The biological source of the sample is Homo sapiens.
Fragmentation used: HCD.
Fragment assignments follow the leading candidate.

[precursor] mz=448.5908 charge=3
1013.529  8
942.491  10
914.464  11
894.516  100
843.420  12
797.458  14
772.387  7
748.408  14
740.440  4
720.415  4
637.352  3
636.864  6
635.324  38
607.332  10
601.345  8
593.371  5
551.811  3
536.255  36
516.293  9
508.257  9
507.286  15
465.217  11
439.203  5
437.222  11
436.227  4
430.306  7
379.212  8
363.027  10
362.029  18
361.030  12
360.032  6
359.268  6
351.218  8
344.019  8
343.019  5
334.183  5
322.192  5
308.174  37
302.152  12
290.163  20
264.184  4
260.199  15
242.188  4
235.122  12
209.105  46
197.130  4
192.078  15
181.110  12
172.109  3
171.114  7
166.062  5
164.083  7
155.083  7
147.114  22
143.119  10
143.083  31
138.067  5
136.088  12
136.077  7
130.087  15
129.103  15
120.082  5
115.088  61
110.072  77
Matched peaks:
y1 +K 147.11
y2 +I 260.20
y3 +V 359.27
y4 +A 430.31
y5 +Y 593.37
y6 +F 740.44
y7 +G 797.46
y8 +P 894.52
y9^2+ +H 516.29
y10^2+ +A 551.81
y11^2+ +V 601.35
y12^2+ +A 636.86
b2 +AA 143.08
b9 914.46
y1-H2O 129.10
y1-NH3 130.09
y2-H2O 242.19
a2 115.09
internal-AV-CO 143.12
internal-PG 155.08
internal-AV 171.11
internal-AH-CO 181.11
internal-AH 209.11
internal-HP 235.12
internal-PGF 302.15
internal-VAH 308.17
internal-AVAH 379.21
internal-GFYA 439.20
internal-PGFY 465.22
internal-PGFYA 536.26
internal-PGFYAV 635.32
imm. H 110.07
imm. F 120.08
imm. Y 136.08
Suggested sequence: AAVAHPGFYAVIK [very high]
Modified residues: none
Formula: C65H98N16O15
Error: +8.0 ppm
Share of listed intensity explained: 72%
Bond coverage: 12 of 12
Source protein: RAD52 motif-containing protein 1 (RDM1, Q8NG50)
Position in protein: 54-66
Protein's organism: Homo sapiens